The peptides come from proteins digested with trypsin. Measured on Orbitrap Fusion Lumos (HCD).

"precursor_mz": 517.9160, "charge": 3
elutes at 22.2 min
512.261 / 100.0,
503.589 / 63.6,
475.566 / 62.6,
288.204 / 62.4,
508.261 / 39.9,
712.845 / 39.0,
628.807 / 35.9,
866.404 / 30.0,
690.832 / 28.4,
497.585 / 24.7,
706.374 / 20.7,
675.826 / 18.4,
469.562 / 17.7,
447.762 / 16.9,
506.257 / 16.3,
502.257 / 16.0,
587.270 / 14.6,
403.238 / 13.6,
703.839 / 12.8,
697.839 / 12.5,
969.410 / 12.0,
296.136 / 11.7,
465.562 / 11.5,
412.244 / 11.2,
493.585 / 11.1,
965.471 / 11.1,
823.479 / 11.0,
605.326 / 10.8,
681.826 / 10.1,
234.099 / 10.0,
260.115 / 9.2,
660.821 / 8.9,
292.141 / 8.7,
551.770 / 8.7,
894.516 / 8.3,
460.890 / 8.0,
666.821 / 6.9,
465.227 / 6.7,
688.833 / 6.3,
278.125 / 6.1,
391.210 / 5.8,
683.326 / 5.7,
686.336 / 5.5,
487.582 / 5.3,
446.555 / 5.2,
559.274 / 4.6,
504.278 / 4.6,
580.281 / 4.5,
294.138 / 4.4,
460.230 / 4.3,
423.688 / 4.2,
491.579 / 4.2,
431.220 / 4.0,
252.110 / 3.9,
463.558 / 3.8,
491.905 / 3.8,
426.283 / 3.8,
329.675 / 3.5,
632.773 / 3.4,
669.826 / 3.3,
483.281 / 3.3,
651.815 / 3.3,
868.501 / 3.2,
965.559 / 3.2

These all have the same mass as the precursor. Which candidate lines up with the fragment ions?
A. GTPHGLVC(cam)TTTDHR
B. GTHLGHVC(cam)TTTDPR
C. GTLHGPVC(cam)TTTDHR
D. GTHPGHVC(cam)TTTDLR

D
How many b and y ions match? 2 for A, 2 for B, 0 for C and 15 for D.

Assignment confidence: 0.99
Annotated peaks: 278.125 = b3-H2O | 288.204 = y2 | 292.141 = internal HPG | 294.138 = b6(2+) | 296.136 = b3 | 391.210 = internal PGHV | 423.688 = b8(2+) | 465.227 = y12(3+) | 504.278 = y4 | 551.770 = y9(2+) | 559.274 = a6 | 580.281 = y10(2+) | 587.270 = b6 | 605.326 = y5 | 628.807 = y11(2+) | 632.773 = b12(2+) | 686.336 = b7 | 706.374 = y6 | 866.404 = y7 | 965.471 = y8